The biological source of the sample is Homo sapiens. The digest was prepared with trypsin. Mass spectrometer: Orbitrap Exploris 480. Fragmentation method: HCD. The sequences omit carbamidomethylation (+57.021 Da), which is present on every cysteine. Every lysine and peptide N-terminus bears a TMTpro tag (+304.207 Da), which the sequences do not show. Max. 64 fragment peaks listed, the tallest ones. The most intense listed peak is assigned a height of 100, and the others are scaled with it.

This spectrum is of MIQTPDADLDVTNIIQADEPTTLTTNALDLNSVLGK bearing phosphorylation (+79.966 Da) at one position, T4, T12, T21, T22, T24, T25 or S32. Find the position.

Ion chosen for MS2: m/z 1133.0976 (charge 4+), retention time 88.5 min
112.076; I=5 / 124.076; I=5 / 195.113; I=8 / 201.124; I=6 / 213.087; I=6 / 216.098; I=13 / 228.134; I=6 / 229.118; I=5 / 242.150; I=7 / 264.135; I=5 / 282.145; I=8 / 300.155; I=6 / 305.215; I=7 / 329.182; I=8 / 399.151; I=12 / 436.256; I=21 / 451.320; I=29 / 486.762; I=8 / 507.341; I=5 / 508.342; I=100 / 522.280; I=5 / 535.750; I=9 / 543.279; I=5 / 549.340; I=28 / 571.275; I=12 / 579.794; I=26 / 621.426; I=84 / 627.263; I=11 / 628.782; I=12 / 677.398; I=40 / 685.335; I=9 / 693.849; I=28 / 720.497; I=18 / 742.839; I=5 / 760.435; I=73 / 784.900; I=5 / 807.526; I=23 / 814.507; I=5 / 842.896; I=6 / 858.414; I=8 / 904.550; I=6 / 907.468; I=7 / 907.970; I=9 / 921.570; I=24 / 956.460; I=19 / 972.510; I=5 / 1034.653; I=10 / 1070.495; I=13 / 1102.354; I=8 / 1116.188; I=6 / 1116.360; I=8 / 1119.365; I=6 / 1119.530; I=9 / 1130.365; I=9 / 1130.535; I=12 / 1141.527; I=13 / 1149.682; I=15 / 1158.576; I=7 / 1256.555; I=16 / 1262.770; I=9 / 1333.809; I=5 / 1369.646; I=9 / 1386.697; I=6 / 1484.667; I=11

The site turns out to be T4: MIQT[+79.9663]PDADLDVTNIIQADEPTTLTTNALDLNSVLGK. Modification at T4 explains b6 at 1070.495, b7 at 1141.527 and b8 at 1256.555; modification at T12 does not. Modification at T4 explains b6 at 1070.495, b7 at 1141.527 and b8 at 1256.555; modification at T21 does not. On the basis of b6 at 1070.495, b7 at 1141.527 and b8 at 1256.555, the site that fits is T4, not T22.

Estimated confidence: strong, 90%
Peak annotations:
ion	m/z
internal VT	201.124
internal PD	213.087
internal TN	216.098
internal NI	228.134
internal DL	229.118
internal IQ	242.150
internal ADL	300.155
intact tag	305.215
internal TNI	329.182
internal PDAD	399.151
b1	436.256
y1	451.320
y2	508.342
b2	549.340
y3	621.426
internal PDADLD	627.263
b3	677.398
y4	720.497
b4-H3PO4	760.435
y5	807.526
b4	858.414
y6-NH3	904.550
y6	921.570
b6-H3PO4	972.510
y7	1034.653
b6	1070.495
b7	1141.527
y8	1149.682
b8-H3PO4	1158.576
b8	1256.555
y9	1262.770
y10	1333.809
b9	1369.646
b10-H3PO4	1386.697
b10	1484.667